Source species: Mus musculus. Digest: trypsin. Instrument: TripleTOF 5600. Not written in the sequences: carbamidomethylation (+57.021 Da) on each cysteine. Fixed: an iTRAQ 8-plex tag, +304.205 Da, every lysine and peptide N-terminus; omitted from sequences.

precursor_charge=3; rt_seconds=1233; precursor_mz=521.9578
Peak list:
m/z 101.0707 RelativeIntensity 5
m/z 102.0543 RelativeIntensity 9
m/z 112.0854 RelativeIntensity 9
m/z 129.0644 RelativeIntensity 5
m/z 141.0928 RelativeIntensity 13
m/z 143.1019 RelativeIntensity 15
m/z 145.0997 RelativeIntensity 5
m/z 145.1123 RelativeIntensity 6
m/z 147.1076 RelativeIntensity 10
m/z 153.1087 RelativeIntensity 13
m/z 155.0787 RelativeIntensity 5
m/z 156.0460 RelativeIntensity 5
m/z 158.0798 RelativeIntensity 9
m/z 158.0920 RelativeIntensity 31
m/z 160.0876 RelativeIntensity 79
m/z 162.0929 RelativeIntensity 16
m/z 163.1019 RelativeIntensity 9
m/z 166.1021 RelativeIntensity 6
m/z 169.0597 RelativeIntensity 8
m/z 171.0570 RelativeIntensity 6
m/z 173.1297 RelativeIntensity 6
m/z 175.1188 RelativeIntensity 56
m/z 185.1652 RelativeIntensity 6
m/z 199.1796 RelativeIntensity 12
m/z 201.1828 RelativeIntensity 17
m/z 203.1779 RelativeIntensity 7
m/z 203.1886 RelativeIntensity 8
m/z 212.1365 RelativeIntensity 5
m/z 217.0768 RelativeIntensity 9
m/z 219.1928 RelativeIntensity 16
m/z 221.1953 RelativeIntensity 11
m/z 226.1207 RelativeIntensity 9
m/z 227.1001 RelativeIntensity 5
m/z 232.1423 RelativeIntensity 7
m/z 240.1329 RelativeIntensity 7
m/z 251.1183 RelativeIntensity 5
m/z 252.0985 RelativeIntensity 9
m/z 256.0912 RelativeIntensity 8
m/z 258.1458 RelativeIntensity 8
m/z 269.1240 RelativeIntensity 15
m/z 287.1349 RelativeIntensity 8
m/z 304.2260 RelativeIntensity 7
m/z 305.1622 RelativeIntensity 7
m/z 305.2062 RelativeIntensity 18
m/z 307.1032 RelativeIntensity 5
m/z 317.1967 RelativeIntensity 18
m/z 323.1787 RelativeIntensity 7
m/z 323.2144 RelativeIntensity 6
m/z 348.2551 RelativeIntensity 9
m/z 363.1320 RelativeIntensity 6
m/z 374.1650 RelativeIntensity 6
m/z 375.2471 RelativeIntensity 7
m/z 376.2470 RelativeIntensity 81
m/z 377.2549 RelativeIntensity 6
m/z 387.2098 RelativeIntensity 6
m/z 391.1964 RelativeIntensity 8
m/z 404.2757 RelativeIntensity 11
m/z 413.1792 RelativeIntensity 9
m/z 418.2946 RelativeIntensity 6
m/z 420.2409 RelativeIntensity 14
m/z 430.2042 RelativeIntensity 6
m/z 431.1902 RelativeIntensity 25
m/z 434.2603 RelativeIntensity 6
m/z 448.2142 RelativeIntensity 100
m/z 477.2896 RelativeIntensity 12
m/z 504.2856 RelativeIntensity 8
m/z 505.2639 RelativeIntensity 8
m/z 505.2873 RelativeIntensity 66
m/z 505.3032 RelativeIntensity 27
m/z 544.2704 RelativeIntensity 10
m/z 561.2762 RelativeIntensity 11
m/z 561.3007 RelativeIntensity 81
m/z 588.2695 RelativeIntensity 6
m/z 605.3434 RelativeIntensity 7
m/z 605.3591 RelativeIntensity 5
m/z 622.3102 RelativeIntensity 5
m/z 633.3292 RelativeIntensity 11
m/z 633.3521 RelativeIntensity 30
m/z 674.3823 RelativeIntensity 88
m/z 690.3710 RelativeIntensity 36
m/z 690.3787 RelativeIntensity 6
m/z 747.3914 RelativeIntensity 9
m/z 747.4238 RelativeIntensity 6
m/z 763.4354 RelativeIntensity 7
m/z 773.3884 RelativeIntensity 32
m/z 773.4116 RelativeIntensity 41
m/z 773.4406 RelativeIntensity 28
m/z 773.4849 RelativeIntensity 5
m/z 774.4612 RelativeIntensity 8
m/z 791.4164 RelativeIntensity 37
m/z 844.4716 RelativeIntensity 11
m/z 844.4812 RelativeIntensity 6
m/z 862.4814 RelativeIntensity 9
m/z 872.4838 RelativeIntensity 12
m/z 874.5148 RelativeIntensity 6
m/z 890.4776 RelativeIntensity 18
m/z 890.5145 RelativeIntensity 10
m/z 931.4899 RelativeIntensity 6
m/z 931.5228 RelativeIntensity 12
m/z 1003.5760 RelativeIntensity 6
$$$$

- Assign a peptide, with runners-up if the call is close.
  AEQGTVLIGSER 0.99

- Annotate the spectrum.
  448.21 = y4, 674.38 = y6, 376.25 = b1, 561.30 = y5, 505.29 = b2, 175.12 = y1, 773.41 = b5-H2O, 791.42 = b5, 690.37 = b4, 158.09 = y1-NH3, 633.35 = b3, 773.44 = y7, 431.19 = y4-NH3, 890.48 = b6, 872.48 = b6-H2O, 477.29 = a2, 931.52 = y9, 544.27 = y5-NH3, 112.09 = Imm-R-NH3, 348.26 = a1, 102.05 = Imm-E, 391.20 = y3, 258.15 = GTV internal, 287.13 = y2-NH3, 240.13 = GTV-H2O internal, 874.51 = y8, 374.17 = y3-NH3, 430.20 = y4-H2O, 1003.58 = b7, 101.07 = Imm-Q, 605.36 = a3

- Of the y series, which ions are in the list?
  y1, y3, y4, y5, y6, y7, y8 and y9.

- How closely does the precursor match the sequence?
  The calculated m/z comes out at 521.9596, for an error of -3.5 ppm.